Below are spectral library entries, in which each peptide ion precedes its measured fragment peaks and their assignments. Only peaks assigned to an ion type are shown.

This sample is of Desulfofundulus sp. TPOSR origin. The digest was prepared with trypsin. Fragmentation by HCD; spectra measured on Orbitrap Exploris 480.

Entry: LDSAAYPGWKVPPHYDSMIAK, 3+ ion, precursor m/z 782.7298
129.103	18	y1-H2O+
136.076	14	imm(Y)
147.114	8	y1+
159.093	9	imm(W)
201.124	13	a2+
218.151	11	y2+
229.120	23	b2+
230.115	15	internal-SAA
274.105	8	internal-DSA
298.141	11	b3-H2O+
316.151	15	b3+
345.141	23	internal-DSAA
369.178	11	b4-H2O+
458.226	16	b5+
469.258	33	internal-PGWK
549.311	9	y5+
568.327	39	internal-PGWKV
579.788	26	y10++
621.291	7	b6+
827.401	9	y7+
863.448	59	y15++
944.981	24	y16++
964.460	11	y8+
980.493	11	y17++
1059.529	11	y19++
1061.513	14	y9+
1117.053	8	y20++
1158.566	100	y10+
1257.638	14	y11+
Estimated confidence: high, 99%

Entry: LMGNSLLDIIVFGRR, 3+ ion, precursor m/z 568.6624
104.054	6	imm(M)
175.120	6	y1+
217.138	29	a2+
245.134	6	b2+
430.780	21	y7++
544.832	8	y9++
601.379	5	y10++
644.892	12	y11++
701.911	6	y12++
721.919	7	y13-NH3++
730.426	100	y13++
787.443	3	y14-NH3++
795.946	33	y14++
1071.643	4	y9-NH3+
Estimated confidence: high, 99%

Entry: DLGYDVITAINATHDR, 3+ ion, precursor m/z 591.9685
136.076	13	imm(Y)
175.120	8	y1+
187.108	6	internal-DV-CO
193.098	10	internal-GY-CO
201.124	100	a2+
215.103	6	internal-DV
221.093	7	internal-GY
229.119	22	b2+
279.098	4	internal-YD
286.141	12	b3+
328.187	3	internal-DVI
336.120	26	internal-GYD
378.166	4	internal-YDV
427.205	4	y3+
435.188	11	internal-GYDV
499.758	11	y9++
528.253	6	y4+
556.300	11	y10++
599.292	8	y5+
663.346	6	y12++
713.336	27	y6+
826.421	24	y7+
897.458	22	y8+
981.476	4	y9-NH3+
998.506	53	y9+
1111.592	20	y10+
Estimated confidence: high, 99%

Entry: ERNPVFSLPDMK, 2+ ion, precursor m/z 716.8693
104.053	22	imm(M)
120.081	19	imm(F)
129.103	55	y1-H2O+
130.087	19	y1-NH3+
147.114	59	y1+
278.155	100	y2+
400.192	13	b3+
472.219	11	y4-H2O+
490.234	74	y4+
596.315	15	b5+
603.323	11	y5+
690.346	14	y6+
743.385	16	b6+
813.405	12	b7-NH3+
830.422	16	b7+
943.507	54	b8+
1155.585	38	b10+
Estimated confidence: high, 99%